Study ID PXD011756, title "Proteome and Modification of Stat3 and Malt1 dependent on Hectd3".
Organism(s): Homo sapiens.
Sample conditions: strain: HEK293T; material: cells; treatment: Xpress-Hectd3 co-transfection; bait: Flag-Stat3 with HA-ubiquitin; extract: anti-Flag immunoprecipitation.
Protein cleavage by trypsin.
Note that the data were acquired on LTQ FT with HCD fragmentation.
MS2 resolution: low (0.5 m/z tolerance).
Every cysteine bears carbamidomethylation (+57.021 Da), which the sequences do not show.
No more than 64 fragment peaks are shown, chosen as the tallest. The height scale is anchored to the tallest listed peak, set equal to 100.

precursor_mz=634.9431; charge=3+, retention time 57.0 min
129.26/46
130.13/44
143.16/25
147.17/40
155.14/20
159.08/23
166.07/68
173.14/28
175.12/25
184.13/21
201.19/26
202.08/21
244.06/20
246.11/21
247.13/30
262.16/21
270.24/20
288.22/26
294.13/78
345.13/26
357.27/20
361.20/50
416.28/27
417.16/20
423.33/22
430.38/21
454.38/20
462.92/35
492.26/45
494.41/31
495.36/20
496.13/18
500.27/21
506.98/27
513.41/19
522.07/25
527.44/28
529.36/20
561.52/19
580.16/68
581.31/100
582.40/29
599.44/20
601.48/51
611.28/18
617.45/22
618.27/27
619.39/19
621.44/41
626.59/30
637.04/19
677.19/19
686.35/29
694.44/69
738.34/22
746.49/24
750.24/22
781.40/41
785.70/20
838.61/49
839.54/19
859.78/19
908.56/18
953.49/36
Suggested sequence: VM[Oxidation]NMEESNNGSLSAEFK, likely, 80%; alternatively VMNM[Oxidation]EESNNGSLSAEFK, long shot, 15%
The site of the modification is ambiguous.
Neutral mass: 1901.807 Da
Ion assignments (top candidate): 147.17 y1, 294.13 y2, 423.33 y3, 494.41 y4, 581.31 y5, 694.44 y6, 781.40 y7, 838.61 y8, 247.13 b2, 361.20 b3, 492.26 b4, 621.44 b5, 750.24 b6, 582.40 y5 13C, 839.54 y8 13C